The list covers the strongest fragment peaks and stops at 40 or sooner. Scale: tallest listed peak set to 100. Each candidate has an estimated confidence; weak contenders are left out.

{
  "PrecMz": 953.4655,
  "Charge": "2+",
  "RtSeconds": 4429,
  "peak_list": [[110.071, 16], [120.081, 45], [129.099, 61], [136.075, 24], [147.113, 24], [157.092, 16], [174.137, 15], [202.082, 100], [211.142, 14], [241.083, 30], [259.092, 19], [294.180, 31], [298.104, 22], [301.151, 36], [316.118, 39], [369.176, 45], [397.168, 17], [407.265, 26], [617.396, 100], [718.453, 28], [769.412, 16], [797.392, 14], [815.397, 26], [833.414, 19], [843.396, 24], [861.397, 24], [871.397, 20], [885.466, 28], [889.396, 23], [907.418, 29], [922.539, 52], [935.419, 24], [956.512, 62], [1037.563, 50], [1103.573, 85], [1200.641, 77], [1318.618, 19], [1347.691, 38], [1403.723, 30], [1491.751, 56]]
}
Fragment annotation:
immonium F: 120.081
immonium Y: 136.075
y1: 147.113
internal-PI: 211.142
b2-H2O: 241.083
b2: 259.092
y2: 294.180
b3-H2O: 298.104
internal-GVGS: 301.151
b3: 316.118
b4-H2O: 397.168
y3: 407.265
y5: 617.396
y6: 718.453
y8: 922.539
y9: 1037.563
y10: 1200.641
y11: 1347.691
y13: 1491.751
Peptide call: EEGVGSFYN[Deamidated]GFTPILFK
Confidence: 99%
PTMs: deamidation on N9
Calculated monoisotopic mass: 1904.9196 Da
Precursor mass error: -1.7 ppm
Neutral mass: 1904.916 Da
Order not shown by the fragments: G5-S6, G10-F11, P13-I14

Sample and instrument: The digestion used trypsin.